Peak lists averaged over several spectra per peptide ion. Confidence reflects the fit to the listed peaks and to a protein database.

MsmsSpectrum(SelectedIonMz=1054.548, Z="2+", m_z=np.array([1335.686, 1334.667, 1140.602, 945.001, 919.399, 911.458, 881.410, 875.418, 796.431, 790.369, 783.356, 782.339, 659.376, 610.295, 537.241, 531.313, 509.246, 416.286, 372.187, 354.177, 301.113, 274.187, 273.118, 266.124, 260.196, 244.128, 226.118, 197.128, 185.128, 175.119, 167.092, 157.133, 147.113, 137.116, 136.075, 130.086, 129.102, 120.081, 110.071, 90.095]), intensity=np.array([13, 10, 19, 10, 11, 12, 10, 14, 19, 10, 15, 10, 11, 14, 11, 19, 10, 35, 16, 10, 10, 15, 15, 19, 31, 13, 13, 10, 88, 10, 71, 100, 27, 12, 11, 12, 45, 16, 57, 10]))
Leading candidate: AIVGSGAFAHS(cam)SGIHQDGVLK
P(correct): 99%
Calculated monoisotopic mass: 2107.0811 Da | From protein: 2-isopropylmalate synthase (leuA, P09151) | Taxon: Escherichia coli | Residues the ladder does not order: A1-I2, V3-A9, H10-I14
Fragment matches: 157.133 is a2, 185.128 is b2, 110.071 is imm. H, 129.102 is y1-H2O, 416.286 is y4, 260.196 is y2, 147.113 is y1, 266.124 is int HQ, 796.431 is y7, 531.313 is y5, 120.081 is imm. F, 273.118 is int GSGA, 875.418 is b18++, 244.128 is int VGS, 226.118 is int VGS-H2O, 1335.686 is y12 13C, 130.086 is y1-NH3, 659.376 is y6, 301.113 is int QDG, 1334.667 is y12

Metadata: Material from Escherichia coli was analysed. Peptide fragmentation: HCD.